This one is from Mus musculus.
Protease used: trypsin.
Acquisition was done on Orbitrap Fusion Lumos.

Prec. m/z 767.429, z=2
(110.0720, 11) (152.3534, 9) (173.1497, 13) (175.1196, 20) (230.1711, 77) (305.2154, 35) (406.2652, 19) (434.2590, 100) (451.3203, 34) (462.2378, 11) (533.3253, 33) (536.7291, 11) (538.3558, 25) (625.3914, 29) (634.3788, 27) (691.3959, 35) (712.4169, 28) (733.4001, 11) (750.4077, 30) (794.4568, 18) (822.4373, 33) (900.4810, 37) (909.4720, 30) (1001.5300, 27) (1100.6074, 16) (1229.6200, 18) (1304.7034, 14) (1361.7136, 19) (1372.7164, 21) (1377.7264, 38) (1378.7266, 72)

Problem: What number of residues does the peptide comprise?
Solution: 9 residues long.

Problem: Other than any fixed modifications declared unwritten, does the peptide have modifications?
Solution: Yes. Modification list: a TMTpro tag on the N-terminus and a TMTpro tag on K9.

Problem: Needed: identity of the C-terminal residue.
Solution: Lysine, written K.

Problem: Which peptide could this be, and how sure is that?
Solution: [TMTpro]-EVTGMSSSK[TMTpro]
Match confidence: 99%

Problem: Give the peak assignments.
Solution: y1 +K[TMTpro] (451.3203), y2 +S (538.3558), y3 +S (625.3914), y4 +S (712.4169), y6 +GM (900.4810), y7 +T (1001.5300), y8 +V (1100.6074), b1 +[TMTpro]-E (434.2590), b2 +V (533.3253), b3 +T (634.3788), b4 +G (691.3959), b5 +M (822.4373), b6 +S (909.4720), a1 (406.2652), cleaved tag (305.2154)

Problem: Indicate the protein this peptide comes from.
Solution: Translation initiation factor eIF2B subunit delta (Eif2b4, Q61749), residues 284 to 292.